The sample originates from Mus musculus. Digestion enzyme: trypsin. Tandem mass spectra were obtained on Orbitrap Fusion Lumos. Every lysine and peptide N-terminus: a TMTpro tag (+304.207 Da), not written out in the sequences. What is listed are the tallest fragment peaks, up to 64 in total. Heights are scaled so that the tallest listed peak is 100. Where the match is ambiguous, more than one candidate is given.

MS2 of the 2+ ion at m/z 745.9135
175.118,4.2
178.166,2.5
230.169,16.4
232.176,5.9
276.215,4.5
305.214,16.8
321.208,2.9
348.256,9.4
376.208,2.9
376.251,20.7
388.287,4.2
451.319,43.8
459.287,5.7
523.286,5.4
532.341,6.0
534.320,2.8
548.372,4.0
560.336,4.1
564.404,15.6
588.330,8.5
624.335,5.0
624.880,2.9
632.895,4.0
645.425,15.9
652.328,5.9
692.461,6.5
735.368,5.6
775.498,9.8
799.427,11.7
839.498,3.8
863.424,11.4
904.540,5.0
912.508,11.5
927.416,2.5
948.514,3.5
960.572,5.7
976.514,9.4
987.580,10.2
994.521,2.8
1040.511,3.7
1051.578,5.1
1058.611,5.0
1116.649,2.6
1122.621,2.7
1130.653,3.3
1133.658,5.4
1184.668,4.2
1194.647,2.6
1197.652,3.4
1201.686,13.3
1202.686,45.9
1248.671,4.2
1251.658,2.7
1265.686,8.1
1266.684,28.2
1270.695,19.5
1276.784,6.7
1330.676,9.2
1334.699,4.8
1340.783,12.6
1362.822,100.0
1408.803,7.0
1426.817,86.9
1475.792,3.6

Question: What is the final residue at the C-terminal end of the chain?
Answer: Residue: lysine (K).

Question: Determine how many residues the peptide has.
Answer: Peptide length = 7 residues.

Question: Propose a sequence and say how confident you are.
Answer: AM[Oxidation]EM[Oxidation]QIK - firm, 99%

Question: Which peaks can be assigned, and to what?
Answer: 305.214: intact tag; 348.256: a(1); 376.251: b(1); 451.319: y(1); 459.287: b(2)-CH4SO; 523.286: b(2); 564.404: y(2); 588.330: b(3)-CH4SO; 624.335: a(3); 652.328: b(3); 692.461: y(3); 735.368: b(4)-CH4SO; 775.498: y(4)-CH4SO; 839.498: y(4); 863.424: b(5)-CH4SO; 904.540: y(5)-CH4SO; 927.416: b(5); 976.514: b(6)-CH4SO; 1040.511: b(6); 1051.578: y(6)-CH4SO